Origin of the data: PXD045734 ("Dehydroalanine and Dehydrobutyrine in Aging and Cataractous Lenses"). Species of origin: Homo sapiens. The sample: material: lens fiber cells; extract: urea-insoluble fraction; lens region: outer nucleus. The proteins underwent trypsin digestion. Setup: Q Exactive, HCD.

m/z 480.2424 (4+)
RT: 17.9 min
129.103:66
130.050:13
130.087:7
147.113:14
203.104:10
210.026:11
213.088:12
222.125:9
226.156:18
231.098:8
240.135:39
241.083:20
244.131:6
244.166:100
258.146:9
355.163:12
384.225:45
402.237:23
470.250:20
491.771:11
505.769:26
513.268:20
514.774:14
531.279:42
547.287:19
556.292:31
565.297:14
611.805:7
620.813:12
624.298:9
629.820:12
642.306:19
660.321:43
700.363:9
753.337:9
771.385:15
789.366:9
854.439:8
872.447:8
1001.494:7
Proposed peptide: EKDKKAEGAATEEEGTPK (highly likely)
Mass error: +4.0 ppm
Intensity explained: 80%
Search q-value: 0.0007
Assigned peaks: 244.166 y2, 129.103 y1-H2O, 384.225 y4-H2O, 660.321 y6, 531.279 y5, 240.135 b2-H2O, 556.292 b11-H2O^2+, 505.769 b10-H2O^2+, 402.237 y4, 470.250 b9-H2O^2+, 513.268 y5-H2O, 642.306 y6-H2O, 226.156 y2-H2O, 147.113 y1, 565.297 b11^2+, 514.774 b10^2+, 629.820 b12^2+, 620.813 b12-H2O^2+, 213.088 int. TE-H2O, 355.163 b3-H2O, 203.104 int. TE-CO, 789.366 y7, 258.146 b2, 231.098 int. TE, 130.087 y1-NH3, 244.131 int. KD